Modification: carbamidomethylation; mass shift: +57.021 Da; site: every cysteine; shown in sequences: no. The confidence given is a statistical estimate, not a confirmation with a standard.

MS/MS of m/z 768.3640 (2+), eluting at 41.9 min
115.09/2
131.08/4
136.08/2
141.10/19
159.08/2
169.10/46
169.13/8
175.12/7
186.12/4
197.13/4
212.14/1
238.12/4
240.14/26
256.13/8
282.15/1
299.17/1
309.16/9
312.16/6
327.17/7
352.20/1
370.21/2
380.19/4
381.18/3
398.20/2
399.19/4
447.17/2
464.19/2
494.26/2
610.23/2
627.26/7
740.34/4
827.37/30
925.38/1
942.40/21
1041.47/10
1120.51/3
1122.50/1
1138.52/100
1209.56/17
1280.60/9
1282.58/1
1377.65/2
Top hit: SAPAAPVDSIYCER (confident, 99%)
Molecular formula: C65H102N18O23S; Calculated monoisotopic mass: 1534.7086 Da; Mass error: +3.2 ppm; Intensity explained: 96%; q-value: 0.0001; Protein: ATP-dependent 6-phosphofructokinase (pfkA, A0AA87TGX3); Precursor neutral mass: 1534.713 Da; Order not shown by the fragments: S1-A2, C12-E13
Fragment annotation: 131.08 (a2) | 136.08 (Y immonium) | 141.10 (int. AP-CO) | 159.08 (b2) | 169.10 (int. AP) | 169.13 (int. PV-CO) | 175.12 (y1) | 197.13 (int. PV) | 238.12 (b3-H2O) | 240.14 (int. APA) | 256.13 (b3) | 299.17 (a4) | 309.16 (b4-H2O) | 312.16 (int. PVD) | 327.17 (b4) | 370.21 (a5) | 380.19 (b5-H2O) | 398.20 (b5) | 399.19 (int. PVDS) | 447.17 (y3-NH3) | 464.19 (y3) | 610.23 (y4-NH3) | 627.26 (y4) | 740.34 (y5) | 827.37 (y6) | 925.38 (y7-NH3) | 942.40 (y7) | 1041.47 (y8) | 1120.51 (y9-H2O) | 1138.52 (y9) | 1209.56 (y10) | 1280.60 (y11) | 1377.65 (y12)

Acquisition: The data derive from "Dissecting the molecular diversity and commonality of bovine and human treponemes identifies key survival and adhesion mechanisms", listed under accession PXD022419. Protease: trypsin. The measurements were made on Q Exactive.